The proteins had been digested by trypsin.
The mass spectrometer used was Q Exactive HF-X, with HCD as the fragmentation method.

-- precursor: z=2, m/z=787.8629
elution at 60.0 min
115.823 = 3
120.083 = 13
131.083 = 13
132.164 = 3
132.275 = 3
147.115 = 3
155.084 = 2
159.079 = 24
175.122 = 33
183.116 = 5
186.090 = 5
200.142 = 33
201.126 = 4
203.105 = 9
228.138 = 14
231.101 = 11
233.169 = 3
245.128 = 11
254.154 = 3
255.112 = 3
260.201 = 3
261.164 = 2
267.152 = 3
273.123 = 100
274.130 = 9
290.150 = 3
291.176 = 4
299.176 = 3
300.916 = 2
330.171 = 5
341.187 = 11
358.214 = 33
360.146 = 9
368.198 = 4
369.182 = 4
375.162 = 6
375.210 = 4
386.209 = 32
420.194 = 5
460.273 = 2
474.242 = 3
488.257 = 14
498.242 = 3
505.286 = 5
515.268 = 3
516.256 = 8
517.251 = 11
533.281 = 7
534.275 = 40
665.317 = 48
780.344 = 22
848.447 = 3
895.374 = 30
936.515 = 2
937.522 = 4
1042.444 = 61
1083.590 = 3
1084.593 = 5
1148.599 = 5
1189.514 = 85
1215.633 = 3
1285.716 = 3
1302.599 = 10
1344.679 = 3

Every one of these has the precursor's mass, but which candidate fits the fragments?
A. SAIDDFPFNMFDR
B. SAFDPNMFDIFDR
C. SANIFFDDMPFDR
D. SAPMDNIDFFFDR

Candidate C.

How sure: 99%
Fragment assignments:
| m/z | ion |
|---|---|
| 175.122 | y1 |
| 290.150 | y2 |
| 534.275 | y4 |
| 665.317 | y5 |
| 780.344 | y6 |
| 895.374 | y7 |
| 1042.444 | y8 |
| 1189.514 | y9 |
| 1302.599 | y10 |
| 159.079 | b2 |
| 273.123 | b3 |
| 386.209 | b4 |
| 533.281 | b5 |
| 420.194 | y3-NH3 |
| 517.251 | y4-NH3 |
| 255.112 | b3-H2O |
| 368.198 | b4-H2O |
| 369.182 | b4-NH3 |
| 515.268 | b5-H2O |
| 516.256 | b5-NH3 |
| 131.083 | a2 |
| 245.128 | a3 |
| 358.214 | a4 |
| 505.286 | a5 |
| 186.090 | int(AN) |
| 200.142 | int(NI-CO) |
| 228.138 | int(NI) |
| 233.169 | int(IF-CO) |
| 261.164 | int(IF) |
| 299.176 | int(ANI) |
| 375.210 | int(NIF) |
| 120.083 | immonium F |